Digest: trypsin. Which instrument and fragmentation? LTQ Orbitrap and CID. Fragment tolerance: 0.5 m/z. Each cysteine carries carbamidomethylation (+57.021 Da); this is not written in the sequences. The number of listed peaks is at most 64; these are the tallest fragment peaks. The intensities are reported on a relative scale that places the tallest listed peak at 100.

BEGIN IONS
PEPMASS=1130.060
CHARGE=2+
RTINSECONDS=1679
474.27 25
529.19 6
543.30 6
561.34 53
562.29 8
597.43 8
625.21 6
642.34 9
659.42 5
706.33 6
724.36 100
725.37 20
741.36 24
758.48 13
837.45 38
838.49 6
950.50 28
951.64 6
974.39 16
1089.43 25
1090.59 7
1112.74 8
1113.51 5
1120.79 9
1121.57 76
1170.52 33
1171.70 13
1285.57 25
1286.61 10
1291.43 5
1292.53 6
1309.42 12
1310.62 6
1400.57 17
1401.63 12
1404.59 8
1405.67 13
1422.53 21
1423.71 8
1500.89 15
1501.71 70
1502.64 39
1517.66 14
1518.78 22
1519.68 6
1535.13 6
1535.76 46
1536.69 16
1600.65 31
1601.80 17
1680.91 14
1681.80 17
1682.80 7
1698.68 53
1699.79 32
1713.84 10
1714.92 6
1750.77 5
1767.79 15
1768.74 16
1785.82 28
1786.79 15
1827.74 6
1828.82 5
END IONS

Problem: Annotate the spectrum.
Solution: 474.27 (y4), 561.34 (y5 +S), 724.36 (y6 +Y), 837.45 (y7 +I), 950.50 (y8 +L), 1170.52 (y10 +GY), 1285.57 (y11 +D), 1400.57 (y12 +D), 1501.71 (y13 +T), 1600.65 (y14 +V), 1713.84 (y15 +L), 1827.74 (y16 +N), 659.42 (b6), 758.48 (b7 +V), 974.39 (b9 +TD), 1089.43 (b10 +D), 1309.42 (b12 +GY), 1422.53 (b13 +L), 1535.76 (b14 +I), 1698.68 (b15 +Y), 1785.82 (b16 +S), 543.30 (y5-18), 706.33 (y6-18), 529.19 (b5-17), 642.34 (b6-17), 741.36 (b7-17), 1291.43 (b12-18), 1292.53 (b12-17), 1404.59 (b13-18), 1405.67 (b13-17), 1517.66 (b14-18), 1518.78 (b14-17), 1680.91 (b15-18), 1681.80 (b15-17), 1767.79 (b16-18), 1120.79 (precursor-18^2+), 562.29 (y5 isotope), 725.37 (y6 isotope), 838.49 (y7 isotope), 951.64 (y8 isotope), 1090.59 (b10 isotope), 1171.70 (y10 isotope), 1286.61 (y11 isotope), 1401.63 (y12 isotope), 1423.71 (b13 isotope), 1502.64 (y13 isotope), 1519.68 (b14-17 isotope), 1536.69 (b14 isotope), 1601.80 (y14 isotope), 1682.80 (b15-17 isotope), 1699.79 (b15 isotope), 1714.92 (y15 isotope), 1768.74 (b16-18 isotope), 1786.79 (b16 isotope), 1828.82 (y16 isotope)

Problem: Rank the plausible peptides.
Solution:
* IGNFNLVTDDGYLIYSPETK, probability 0.99

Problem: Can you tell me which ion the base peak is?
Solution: m/z 724.36: y6, the last 6 residues (YSPETK), charge 1+.